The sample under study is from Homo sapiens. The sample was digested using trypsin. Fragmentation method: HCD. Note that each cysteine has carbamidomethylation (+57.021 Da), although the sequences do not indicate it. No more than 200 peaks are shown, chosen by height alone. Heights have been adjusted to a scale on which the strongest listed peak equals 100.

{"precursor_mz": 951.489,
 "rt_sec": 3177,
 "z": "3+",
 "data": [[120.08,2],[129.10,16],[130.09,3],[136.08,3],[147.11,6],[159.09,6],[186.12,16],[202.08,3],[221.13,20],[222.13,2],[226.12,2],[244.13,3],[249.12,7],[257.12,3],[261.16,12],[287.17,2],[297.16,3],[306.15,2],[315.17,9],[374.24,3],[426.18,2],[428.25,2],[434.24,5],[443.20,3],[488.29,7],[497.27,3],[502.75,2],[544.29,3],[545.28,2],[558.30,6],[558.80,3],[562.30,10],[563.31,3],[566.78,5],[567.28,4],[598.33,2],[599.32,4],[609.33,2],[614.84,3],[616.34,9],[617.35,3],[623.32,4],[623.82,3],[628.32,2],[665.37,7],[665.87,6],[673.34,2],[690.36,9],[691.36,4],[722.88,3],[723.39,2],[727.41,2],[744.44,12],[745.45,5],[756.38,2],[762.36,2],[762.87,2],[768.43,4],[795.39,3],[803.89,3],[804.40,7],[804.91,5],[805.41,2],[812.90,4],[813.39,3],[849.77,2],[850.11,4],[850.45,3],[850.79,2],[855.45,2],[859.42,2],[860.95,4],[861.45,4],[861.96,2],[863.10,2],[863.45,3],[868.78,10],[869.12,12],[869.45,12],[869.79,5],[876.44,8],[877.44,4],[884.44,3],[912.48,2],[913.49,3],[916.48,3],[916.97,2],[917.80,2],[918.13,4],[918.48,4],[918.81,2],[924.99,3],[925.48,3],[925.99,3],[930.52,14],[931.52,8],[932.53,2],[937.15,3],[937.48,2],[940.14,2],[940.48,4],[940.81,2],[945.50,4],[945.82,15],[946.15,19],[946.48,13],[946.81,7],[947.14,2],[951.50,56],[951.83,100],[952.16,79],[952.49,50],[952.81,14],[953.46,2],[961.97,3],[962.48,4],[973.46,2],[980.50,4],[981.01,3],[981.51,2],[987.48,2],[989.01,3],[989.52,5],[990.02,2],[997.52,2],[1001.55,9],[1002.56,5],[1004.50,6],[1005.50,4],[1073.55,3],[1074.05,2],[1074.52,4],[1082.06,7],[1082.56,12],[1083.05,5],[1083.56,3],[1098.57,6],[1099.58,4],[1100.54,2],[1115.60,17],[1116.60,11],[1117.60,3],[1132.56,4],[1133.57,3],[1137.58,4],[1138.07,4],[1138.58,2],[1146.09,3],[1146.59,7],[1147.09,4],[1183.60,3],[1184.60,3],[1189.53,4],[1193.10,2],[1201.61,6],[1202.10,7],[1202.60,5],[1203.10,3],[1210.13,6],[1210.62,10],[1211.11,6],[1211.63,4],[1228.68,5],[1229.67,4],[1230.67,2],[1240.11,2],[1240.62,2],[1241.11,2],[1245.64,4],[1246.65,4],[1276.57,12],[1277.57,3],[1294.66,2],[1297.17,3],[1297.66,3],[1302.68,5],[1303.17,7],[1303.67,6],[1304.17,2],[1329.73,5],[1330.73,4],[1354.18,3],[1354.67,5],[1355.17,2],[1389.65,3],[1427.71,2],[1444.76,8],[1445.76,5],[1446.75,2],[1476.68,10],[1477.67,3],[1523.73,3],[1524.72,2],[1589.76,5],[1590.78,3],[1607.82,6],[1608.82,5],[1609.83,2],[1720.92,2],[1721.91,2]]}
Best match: TFGKQQWQQLYDTLNAWKQNLNK (secure)
Molecular formula: C130H194N36O37
Theoretical neutral mass: 2851.4406 Da
Share of listed intensity explained: 56%
Species: Homo sapiens
Observed mass: 2851.445 Da
Stretches of unproven order: T1-F2
Explained peaks:
mz,ion
120.08,Imm-F
129.10,y1-H2O+
130.09,y1-NH3+
136.08,Imm-Y
147.11,y1+
159.09,Imm-W
186.12,internal GK
221.13,a2+
222.13,a2+ M+1
244.13,y2-NH3+
249.12,b2+
257.12,internal QQ
261.16,y2+
306.15,b3+
374.24,y3+
434.24,b4+
488.29,y4+
502.75,b8++
544.29,b5-H2O+
558.30,y9++
558.80,y9++ M+1
562.30,b5+
563.31,b5+ M+1
566.78,b9++
567.28,b9++ M+1
599.32,y5-NH3+
614.84,y10++
616.34,y5+
617.35,y5+ M+1
623.32,b10++
623.82,b10++ M+1
665.37,y11++
665.87,y11++ M+1
673.34,b6-NH3+
690.36,b6+
691.36,b6+ M+1
722.88,y12++
727.41,y6-NH3+
744.44,y6+
745.45,y6+ M+1
762.36,b12++
762.87,b12++ M+1
803.89,b13-H2O++
812.90,b13++
813.39,b13++ M+1
860.95,y14++
861.45,y14++ M+1
861.96,y14++ M+2
868.78,y21+++
869.12,y21+++ M+1
869.45,y21+++ M+2
869.79,y21+++ M+3
876.44,b7+
877.44,b7+ M+1
913.49,y7-NH3+
916.48,y15-NH3++
916.97,y15-NH3++ M+1
924.99,y15++
925.48,y15++ M+1
925.99,y15++ M+2
930.52,y7+
931.52,y7+ M+1
945.50,parent-H2O+++
945.82,parent-NH3+++
946.15,parent-NH3+++ M+1
946.48,parent-NH3+++ M+2
946.81,parent-NH3+++ M+3
953.46,b16-NH3++
961.97,b16++
980.50,y16-NH3++
981.01,y16-NH3++ M+1
981.51,y16-NH3++ M+2
989.01,y16++
989.52,y16++ M+1
990.02,y16++ M+2
1001.55,y8+
1002.56,y8+ M+1
1004.50,b8+
1005.50,b8+ M+1
1073.55,y17-NH3++
1074.05,y17-NH3++ M+1
1082.06,y17++
1082.56,y17++ M+1
1083.05,y17++ M+2
1083.56,y17++ M+3
1098.57,y9-NH3+
1099.58,y9-NH3+ M+1
1115.60,y9+
1116.60,y9+ M+1
1117.60,y9+ M+2
1132.56,b9+
1133.57,b9+ M+1
1137.58,y18-NH3++
1138.07,y18-NH3++ M+1
1138.58,y18-NH3++ M+2
1146.09,y18++
1146.59,y18++ M+1
1147.09,y18++ M+2
1201.61,y19-NH3++
1202.10,y19-NH3++ M+1
1202.60,y19-NH3++ M+2
1203.10,y19-NH3++ M+3
1210.13,y19++
1228.68,y10+
1229.67,y10+ M+1
1230.67,y10+ M+2
1240.11,b20++
1240.62,b20++ M+1
1245.64,b10+
1246.65,b10+ M+1
1302.68,y21++
1303.17,y21++ M+1
1303.67,y21++ M+2
1304.17,y21++ M+3
1329.73,y11+
1330.73,y11+ M+1
1444.76,y12+
1445.76,y12+ M+1
1446.75,y12+ M+2
1523.73,b12+
1607.82,y13+
1608.82,y13+ M+1
1609.83,y13+ M+2